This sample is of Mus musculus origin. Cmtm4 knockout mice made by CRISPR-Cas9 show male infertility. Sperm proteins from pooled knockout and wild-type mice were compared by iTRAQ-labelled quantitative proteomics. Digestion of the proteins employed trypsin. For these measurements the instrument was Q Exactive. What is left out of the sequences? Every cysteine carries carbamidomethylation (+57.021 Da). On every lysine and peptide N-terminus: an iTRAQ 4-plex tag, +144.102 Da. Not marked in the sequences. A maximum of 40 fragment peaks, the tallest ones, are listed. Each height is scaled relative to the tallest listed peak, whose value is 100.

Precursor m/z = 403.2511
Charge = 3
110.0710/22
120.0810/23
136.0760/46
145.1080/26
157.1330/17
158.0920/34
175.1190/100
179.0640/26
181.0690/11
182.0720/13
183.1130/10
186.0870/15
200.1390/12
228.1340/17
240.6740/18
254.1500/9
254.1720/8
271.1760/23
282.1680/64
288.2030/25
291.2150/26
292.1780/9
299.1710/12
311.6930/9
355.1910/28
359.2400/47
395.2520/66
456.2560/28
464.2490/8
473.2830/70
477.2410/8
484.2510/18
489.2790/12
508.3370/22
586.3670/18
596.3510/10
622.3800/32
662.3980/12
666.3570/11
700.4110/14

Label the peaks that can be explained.
175.12 = y1, 473.28 = y4, 395.25 = b2, 282.17 = b1, 359.24 = y3, 158.09 = y1-NH3, 622.38 = b4, 456.26 = y4-NH3, 145.11 = whole tag, 288.20 = y2, 271.18 = y2-NH3, 508.34 = b3, 110.07 = immonium H, 586.37 = y5, 228.13 = internal LN, 186.09 = internal NA, 700.41 = y6, 200.14 = internal LN-CO, 299.17 = internal LNA, 311.69 = b4²⁺, 254.17 = a1

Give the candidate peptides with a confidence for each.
{"HLLNLNAIR": "99%"}